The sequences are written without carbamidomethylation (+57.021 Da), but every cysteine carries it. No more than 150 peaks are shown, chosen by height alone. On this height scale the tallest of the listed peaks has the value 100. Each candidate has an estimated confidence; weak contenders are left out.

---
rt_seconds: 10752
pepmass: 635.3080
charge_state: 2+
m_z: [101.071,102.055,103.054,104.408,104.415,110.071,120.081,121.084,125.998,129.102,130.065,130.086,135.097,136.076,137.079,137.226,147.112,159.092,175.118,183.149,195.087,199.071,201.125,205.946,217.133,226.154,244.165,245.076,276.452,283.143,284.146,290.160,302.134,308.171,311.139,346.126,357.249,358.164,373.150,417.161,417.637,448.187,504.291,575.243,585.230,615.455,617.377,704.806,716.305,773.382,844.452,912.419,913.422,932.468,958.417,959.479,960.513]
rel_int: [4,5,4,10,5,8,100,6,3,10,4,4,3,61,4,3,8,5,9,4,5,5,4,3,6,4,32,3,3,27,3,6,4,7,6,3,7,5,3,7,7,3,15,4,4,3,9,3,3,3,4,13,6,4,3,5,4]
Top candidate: FYDTEAWLPK (prob. 0.99)
Modified residues: none | Calculated monoisotopic mass: 1268.6077 Da | Precursor error: -5.0 ppm | Share of listed intensity explained: 61% | Source protein: ABC transporter, substrate-binding protein, family 7 (L490_2801, A0ABR4RL34) | Protein's organism: Bordetella bronchiseptica | Observed mass: 1268.601 Da | Residues the ladder does not order: F1-Y2, T4-W7
Fragment annotation:
* 102.055 = imm E
* 120.081 = imm F
* 121.084 = imm F 13C
* 129.102 = y(1)-18
* 130.086 = y(1)-17
* 136.076 = imm Y
* 137.079 = imm Y 13C
* 147.112 = y(1)
* 159.092 = imm W
* 226.154 = y(2)-18
* 244.165 = y(2)
* 283.143 = a(2)
* 284.146 = a(2) 13C
* 302.134 = internal TEA
* 311.139 = b(2)
* 357.249 = y(3)
* 417.161 = internal DTEA
* 844.452 = y(7)
* 959.479 = y(8)

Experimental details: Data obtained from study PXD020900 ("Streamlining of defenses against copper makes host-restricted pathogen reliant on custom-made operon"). Species: Bordetella bronchiseptica. The peptides come from proteins digested with trypsin. The mass spectrometer was Q Exactive.